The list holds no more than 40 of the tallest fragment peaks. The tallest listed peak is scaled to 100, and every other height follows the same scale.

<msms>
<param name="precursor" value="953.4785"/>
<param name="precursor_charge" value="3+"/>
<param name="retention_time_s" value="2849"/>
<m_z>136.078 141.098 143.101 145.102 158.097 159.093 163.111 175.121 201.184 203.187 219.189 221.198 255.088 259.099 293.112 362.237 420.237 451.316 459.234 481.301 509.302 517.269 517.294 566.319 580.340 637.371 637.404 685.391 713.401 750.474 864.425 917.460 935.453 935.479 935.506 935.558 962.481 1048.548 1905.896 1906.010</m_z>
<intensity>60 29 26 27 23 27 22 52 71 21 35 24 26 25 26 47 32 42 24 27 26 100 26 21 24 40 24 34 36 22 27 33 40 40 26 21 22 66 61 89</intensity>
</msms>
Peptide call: [+304.2054]-DQTNTAIYEYSFWANLGEK[+304.2054]
Confidence: probable, 90%
Modifications: an iTRAQ 8-plex tag on the N-terminus and an iTRAQ 8-plex tag on K19; Calculated monoisotopic mass: 2857.4384 Da; Mass error: -8.6 ppm; Intensity explained: 34%; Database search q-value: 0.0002; From protein: Carbohydrate-binding-like fold protein (Ahy_A06g027131, A0A445CMQ2); Location: 731-749; Taxon: Arachis hypogaea; Precursor neutral mass: 2857.414 Da; Residues the ladder does not order: Q2-T5, Y8-W13, A14-N15, G17-E18
Peak annotations:
451.316  y_1
637.371  y_3
750.474  y_4
935.558  y_6
962.481  y_13²⁺
420.237  b_1
864.425  b_5
935.479  b_6
1048.548  b_7
917.460  b_6-H2O
1905.896  b_13-H2O
136.078  immonium Y
159.093  immonium W

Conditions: The sample analysed here came from Arachis hypogaea. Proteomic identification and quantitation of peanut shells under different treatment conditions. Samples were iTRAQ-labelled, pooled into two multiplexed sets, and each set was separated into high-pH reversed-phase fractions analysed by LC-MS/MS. The sample: run type: fraction series; material: shell; extract: high-pH reversed-phase peptide fraction; itraq channels: mixed treatment conditions. Proteins were digested with trypsin. Mass spectrometer used: TripleTOF 5600.